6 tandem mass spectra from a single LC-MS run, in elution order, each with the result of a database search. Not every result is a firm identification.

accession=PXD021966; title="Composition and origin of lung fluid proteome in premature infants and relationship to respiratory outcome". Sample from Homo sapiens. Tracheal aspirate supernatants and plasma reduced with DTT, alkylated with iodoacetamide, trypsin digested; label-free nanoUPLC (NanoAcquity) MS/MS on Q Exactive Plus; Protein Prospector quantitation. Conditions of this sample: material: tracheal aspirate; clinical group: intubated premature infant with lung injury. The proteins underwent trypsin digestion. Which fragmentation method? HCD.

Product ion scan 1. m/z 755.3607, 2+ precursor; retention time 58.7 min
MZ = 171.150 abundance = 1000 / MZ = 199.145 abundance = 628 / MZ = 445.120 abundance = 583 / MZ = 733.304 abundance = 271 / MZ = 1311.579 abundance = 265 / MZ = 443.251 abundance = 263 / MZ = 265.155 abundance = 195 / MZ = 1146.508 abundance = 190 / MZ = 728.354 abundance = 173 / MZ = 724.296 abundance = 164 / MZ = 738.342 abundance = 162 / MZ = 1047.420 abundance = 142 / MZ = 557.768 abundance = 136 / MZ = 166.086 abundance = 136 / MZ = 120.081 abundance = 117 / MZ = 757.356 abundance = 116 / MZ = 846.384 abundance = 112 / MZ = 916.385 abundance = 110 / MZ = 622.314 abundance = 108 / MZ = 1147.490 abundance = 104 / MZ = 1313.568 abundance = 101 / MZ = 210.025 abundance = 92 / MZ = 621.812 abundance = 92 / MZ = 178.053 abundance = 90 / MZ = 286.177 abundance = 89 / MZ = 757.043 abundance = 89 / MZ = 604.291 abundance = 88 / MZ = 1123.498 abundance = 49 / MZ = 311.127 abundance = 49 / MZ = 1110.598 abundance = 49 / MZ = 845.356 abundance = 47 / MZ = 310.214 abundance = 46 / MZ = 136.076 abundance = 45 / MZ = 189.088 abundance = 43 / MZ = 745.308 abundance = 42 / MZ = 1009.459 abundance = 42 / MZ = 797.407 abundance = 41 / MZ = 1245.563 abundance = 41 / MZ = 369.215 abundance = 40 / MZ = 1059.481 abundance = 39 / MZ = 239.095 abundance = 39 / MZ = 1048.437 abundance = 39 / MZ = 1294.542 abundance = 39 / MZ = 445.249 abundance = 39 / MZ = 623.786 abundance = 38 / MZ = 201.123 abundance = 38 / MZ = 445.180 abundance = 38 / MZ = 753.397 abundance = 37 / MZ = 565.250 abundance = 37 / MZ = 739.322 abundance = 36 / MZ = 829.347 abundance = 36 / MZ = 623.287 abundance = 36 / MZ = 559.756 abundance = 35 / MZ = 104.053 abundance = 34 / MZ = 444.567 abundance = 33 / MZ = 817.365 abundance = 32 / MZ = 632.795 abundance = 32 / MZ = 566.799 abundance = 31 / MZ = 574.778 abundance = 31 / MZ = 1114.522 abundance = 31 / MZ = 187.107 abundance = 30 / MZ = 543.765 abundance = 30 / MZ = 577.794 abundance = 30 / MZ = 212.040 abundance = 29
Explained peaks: imm(M) 104.05, imm(F) 120.08, imm(Y) 136.08, y1 166.09, a2 171.15, int(VS) 187.11, int(ST) 189.09, b2 199.15, y2 265.16, b3 286.18, b4-H2O 369.22, b10 2+ 557.77, y5 604.29, b11 2+ 623.29, b11 2+ iso1 623.79, y7 846.38, y8 1009.46, b10 1114.52, y9 1123.50, b11 1245.56, y11-NH3 1294.54, y11 1311.58
Match: VVSTNYNQHAMVF
Reliability: 99%
Close rivals: nothing close
PTMs: none
Monoisotopic mass: 1508.7082 Da
Protein match: Neutrophil gelatinase-associated lipocalin (LCN2, P80188)
Termini: one end was not made by the enzyme
Stretches of unproven order: N7-Q8, H9-A10

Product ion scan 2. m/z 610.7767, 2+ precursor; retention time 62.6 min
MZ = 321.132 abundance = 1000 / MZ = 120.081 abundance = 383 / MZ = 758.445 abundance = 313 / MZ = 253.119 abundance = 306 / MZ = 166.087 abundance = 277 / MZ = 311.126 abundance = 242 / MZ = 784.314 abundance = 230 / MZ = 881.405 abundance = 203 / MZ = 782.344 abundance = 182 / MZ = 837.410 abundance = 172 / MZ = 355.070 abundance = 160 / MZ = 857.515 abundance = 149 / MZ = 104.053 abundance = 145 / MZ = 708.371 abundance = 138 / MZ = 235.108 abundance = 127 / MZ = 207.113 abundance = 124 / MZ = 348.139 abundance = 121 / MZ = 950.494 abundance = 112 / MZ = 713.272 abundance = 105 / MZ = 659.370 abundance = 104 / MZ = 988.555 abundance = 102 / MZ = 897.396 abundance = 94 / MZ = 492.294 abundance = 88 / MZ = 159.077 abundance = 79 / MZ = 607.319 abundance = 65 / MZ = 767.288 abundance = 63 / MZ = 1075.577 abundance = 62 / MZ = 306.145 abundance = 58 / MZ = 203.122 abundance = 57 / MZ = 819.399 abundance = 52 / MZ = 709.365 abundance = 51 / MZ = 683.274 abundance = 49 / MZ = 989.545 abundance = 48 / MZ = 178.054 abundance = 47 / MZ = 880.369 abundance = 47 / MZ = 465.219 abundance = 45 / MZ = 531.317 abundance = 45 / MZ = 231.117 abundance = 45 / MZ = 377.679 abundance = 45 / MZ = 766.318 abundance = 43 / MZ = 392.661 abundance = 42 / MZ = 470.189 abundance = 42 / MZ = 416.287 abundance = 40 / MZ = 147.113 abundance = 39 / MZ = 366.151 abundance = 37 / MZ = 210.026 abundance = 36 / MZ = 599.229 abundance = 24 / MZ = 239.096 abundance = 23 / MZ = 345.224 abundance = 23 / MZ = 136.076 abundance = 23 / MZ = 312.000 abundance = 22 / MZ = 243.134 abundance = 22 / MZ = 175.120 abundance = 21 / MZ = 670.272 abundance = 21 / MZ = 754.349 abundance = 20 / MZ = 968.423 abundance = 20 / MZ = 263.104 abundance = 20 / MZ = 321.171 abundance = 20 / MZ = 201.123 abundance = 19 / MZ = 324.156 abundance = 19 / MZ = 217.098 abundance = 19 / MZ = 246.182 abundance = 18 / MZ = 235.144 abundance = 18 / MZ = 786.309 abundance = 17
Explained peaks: imm(F) 120.08, y1 166.09, y2-H2O 235.11, y2 253.12, y3-H2O 306.15, y3 324.16, b4 470.19, int(PEENE) 599.23, int(PEENEA) 670.27, b6 713.27, b7-NH3 767.29, b7 784.31, b8-NH3 880.37, b8 897.40
Match: NPEENEAIASF
Reliability: 99%
Close rivals: nothing close
PTMs: none
Monoisotopic mass: 1219.5357 Da
Termini: one end was not made by the enzyme
Stretches of unproven order: N1-E4, N5-E6

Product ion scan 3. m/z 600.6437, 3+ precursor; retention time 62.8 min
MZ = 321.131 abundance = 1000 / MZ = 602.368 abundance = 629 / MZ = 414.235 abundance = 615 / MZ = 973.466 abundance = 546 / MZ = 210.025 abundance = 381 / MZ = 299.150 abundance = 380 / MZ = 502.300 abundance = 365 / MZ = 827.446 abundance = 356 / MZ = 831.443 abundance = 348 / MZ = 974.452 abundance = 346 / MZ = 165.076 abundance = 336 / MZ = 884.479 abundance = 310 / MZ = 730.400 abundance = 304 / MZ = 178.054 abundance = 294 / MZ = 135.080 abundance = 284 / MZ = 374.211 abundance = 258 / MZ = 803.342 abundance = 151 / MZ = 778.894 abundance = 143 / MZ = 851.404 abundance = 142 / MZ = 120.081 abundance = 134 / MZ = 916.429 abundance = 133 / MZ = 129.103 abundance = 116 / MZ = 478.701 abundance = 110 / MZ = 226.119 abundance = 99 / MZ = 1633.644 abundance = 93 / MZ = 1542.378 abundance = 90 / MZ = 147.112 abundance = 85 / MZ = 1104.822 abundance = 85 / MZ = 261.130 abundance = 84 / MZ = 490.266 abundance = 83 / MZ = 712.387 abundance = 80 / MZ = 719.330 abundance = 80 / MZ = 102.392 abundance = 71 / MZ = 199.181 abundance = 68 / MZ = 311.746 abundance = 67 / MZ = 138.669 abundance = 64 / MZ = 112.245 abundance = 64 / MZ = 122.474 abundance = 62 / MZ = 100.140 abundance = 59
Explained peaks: imm(F) 120.08, y1-H2O 129.10, y1 147.11, b3-H2O 226.12, y8 2+ 414.24, y5 502.30, y7-H2O 712.39, y7 730.40, y15 2+ 778.89, b8 803.34, y8 827.45, y9 884.48, b9 916.43, b10 973.47
Match: GSVTFHCALGPEVANVAK
Reliability: 90%
Close rivals: nothing close
PTMs: none
Monoisotopic mass: 1798.9036 Da
Protein match: Polymeric immunoglobulin receptor (PIGR, P01833)
Stretches of unproven order: G1-V3, T4-A8, E12-V13, A14-A17

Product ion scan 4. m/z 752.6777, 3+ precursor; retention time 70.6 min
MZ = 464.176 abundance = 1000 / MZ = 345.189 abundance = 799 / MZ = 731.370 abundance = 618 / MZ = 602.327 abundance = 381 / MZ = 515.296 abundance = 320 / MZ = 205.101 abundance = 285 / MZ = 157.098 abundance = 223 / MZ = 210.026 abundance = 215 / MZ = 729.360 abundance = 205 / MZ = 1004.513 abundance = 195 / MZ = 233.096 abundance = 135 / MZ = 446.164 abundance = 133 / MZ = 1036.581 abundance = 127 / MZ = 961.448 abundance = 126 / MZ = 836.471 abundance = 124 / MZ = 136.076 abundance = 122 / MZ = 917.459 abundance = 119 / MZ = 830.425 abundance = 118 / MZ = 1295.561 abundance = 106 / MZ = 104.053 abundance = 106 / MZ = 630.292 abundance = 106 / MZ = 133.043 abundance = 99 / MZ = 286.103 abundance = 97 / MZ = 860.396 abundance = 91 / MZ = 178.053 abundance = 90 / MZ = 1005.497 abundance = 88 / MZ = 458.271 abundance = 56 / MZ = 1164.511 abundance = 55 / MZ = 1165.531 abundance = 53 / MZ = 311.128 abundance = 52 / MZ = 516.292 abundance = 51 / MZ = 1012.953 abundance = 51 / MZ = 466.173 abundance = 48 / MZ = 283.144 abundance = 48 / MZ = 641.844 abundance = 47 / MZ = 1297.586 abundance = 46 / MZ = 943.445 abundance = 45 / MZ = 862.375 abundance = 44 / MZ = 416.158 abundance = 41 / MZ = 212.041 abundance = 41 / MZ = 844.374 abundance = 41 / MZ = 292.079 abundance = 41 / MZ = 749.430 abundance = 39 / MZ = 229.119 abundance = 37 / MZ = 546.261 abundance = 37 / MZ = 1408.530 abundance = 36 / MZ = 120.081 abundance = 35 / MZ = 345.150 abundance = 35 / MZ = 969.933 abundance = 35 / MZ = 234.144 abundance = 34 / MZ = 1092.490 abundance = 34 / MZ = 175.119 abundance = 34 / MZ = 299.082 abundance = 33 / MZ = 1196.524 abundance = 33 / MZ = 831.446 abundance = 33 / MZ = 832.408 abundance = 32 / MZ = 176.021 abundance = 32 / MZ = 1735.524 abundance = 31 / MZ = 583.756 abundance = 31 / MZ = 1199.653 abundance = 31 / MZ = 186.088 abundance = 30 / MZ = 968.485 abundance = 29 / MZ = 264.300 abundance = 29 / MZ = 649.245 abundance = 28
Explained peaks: imm(M) 104.05, imm(C(cam)) 133.04, y1 175.12, a2 205.10, int(VE) 229.12, b2 233.10, int(MC(cam)) 292.08, y3 345.19, int(PSAC(cam)) 416.16, y4 458.27, y5 515.30, y6 602.33, int(PSAC(cam)TL) 630.29, y7 731.37, y8 830.43, b8-H2O 844.37, b8 862.38, y9 917.46, b9-H2O 943.45, b9 961.45, y10 1004.51, b10 1092.49, y11 1164.51, y12 1295.56
Match: TMPSAC(cam)TLVMC(cam)SSVESGLP(ox)GR
Reliability: 75%
Close rivals: nothing close

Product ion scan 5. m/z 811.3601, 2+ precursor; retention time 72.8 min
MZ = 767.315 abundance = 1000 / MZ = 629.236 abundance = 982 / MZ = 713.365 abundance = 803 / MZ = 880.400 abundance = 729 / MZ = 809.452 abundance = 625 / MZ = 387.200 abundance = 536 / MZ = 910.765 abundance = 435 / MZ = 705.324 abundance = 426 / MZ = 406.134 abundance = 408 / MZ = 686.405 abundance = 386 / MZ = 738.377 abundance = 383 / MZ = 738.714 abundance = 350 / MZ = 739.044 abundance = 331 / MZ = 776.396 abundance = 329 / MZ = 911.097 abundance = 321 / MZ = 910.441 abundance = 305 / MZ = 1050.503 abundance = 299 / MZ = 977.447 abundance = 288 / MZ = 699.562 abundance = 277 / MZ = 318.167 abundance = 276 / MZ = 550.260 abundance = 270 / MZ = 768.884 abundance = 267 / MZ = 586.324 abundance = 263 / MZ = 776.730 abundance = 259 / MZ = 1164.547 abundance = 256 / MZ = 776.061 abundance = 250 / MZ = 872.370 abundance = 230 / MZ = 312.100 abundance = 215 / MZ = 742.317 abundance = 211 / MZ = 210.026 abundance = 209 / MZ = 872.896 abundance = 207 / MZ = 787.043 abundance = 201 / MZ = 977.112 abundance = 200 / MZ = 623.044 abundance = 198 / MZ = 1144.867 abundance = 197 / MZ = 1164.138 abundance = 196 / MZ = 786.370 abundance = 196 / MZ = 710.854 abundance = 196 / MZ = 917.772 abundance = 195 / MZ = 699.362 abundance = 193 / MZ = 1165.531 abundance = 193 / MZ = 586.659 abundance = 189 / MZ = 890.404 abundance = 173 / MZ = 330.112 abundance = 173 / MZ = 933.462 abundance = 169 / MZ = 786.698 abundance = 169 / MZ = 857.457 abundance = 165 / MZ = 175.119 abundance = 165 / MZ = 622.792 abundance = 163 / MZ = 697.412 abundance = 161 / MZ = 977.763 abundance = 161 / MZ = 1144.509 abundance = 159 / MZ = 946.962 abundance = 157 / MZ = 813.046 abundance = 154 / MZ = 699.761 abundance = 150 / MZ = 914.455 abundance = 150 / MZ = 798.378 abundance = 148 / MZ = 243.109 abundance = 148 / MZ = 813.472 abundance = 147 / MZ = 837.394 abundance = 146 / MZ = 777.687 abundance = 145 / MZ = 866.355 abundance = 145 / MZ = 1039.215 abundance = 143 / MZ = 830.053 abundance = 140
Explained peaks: y1 175.12, b3-H2O 312.10, b3 330.11, y3 387.20, y4 550.26, b6 629.24, b7 742.32, y6 767.32, b8-H2O 837.39, y7 880.40, y9 1050.50, y10 1164.55
Match: C(pyrocam)SVQNGLLGC(cam)YPDR
Reliability: 70%
Close rivals: nothing close

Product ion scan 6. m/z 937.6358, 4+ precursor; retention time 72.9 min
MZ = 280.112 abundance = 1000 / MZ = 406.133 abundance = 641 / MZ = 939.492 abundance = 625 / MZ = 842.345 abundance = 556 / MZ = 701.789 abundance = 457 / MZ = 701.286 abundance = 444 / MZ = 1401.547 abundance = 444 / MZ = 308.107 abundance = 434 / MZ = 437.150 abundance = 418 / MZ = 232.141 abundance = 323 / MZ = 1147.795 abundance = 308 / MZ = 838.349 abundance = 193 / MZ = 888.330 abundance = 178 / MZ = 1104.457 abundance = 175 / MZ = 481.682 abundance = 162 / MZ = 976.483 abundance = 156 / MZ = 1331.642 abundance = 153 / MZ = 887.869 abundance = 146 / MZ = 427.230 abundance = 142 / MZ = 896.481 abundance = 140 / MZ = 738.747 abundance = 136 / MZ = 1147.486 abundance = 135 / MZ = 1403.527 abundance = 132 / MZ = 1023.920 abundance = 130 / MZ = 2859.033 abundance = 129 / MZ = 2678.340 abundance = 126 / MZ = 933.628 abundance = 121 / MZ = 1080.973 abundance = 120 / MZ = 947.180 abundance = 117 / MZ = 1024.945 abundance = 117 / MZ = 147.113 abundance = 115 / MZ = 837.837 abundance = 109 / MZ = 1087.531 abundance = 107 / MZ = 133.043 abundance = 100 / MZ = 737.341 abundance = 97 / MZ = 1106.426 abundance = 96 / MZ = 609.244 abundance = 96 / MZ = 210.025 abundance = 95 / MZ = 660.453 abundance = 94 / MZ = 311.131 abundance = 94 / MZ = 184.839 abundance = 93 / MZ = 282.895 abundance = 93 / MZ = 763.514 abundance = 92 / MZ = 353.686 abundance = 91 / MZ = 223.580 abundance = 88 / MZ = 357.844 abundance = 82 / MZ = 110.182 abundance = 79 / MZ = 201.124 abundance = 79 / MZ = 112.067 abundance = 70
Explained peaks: a1 133.04, y2 232.14, a2 280.11, b2 308.11, b3 437.15, y8 2+ 481.68, y12 2+ 701.29, y12 2+ iso1 701.79, b11 2+ 738.75, y14 2+ 837.84, y28 3+ 1104.46, y29 3+ 1147.49, y12 1401.55
Match: C(cam)FEGC(cam)EC(cam)DDRFLLSQGVC(cam)IPVQDC(cam)GC(cam)THN(deam)GR
Reliability: 60%
Close rivals: nothing close